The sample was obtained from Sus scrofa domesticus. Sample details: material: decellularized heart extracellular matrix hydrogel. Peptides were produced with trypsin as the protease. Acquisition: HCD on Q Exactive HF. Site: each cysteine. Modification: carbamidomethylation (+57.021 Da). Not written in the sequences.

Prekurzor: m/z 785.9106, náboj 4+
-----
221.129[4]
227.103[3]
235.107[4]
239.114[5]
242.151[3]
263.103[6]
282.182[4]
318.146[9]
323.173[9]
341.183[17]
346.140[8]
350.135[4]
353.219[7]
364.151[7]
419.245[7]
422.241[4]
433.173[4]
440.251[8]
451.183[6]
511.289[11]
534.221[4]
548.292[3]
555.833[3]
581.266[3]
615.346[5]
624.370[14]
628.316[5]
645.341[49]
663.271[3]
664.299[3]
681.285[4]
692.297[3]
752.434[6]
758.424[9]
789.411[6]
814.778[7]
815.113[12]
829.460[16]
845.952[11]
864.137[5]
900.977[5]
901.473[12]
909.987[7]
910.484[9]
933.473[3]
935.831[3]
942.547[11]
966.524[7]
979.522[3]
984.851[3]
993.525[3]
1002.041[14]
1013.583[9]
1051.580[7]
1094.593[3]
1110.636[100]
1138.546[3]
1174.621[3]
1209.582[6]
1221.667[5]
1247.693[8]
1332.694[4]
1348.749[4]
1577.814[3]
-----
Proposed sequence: TSFDTFPDKVAIQLNDTHPALAIPELMR
Confidence: 99%
Mods: none | Elemental formula: C141H222N36O43S | Theoretical neutral mass: 3139.6012 Da | Intensity explained: 90% | Backbone bonds with an ion: 20 of 27 | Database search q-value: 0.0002
Ion assignments:
m/z 227.103: PE internal
m/z 235.107: SF internal
m/z 239.114: TH internal
m/z 242.151: IQ internal
m/z 263.103: FD internal
m/z 282.182: PAL internal
m/z 318.146: b3-H2O
m/z 323.173: y5++
m/z 341.183: PDK internal
m/z 346.140: FDT-H2O internal
m/z 350.135: SFD internal
m/z 353.219: PALA internal
m/z 364.151: FDT internal
m/z 419.245: y3
m/z 433.173: b4-H2O
m/z 440.251: PDKV internal
m/z 451.183: b4
m/z 511.289: PDKVA internal
m/z 534.221: b5-H2O
m/z 548.292: y4
m/z 615.346: y11-H2O++
m/z 624.370: PDKVAI internal
m/z 628.316: y5-NH3
m/z 645.341: y5
m/z 681.285: b6-H2O
m/z 758.424: y6
m/z 789.411: y14++
m/z 814.778: y22+++
m/z 815.113: y22+++ isotope
m/z 829.460: y7
m/z 845.952: y15++
m/z 900.977: y16-H2O++
m/z 901.473: y16-NH3++
m/z 909.987: y16++
m/z 910.484: y16++ isotope
m/z 935.831: y25+++
m/z 942.547: y8
m/z 966.524: y17++
m/z 984.851: y26+++
m/z 993.525: y18-NH3++
m/z 1002.041: y18++
m/z 1013.583: y9
m/z 1051.580: y19++
m/z 1110.636: y10
m/z 1138.546: b10
m/z 1209.582: b11
m/z 1221.667: y22++
m/z 1247.693: y11
m/z 1348.749: y12
m/z 1577.814: y14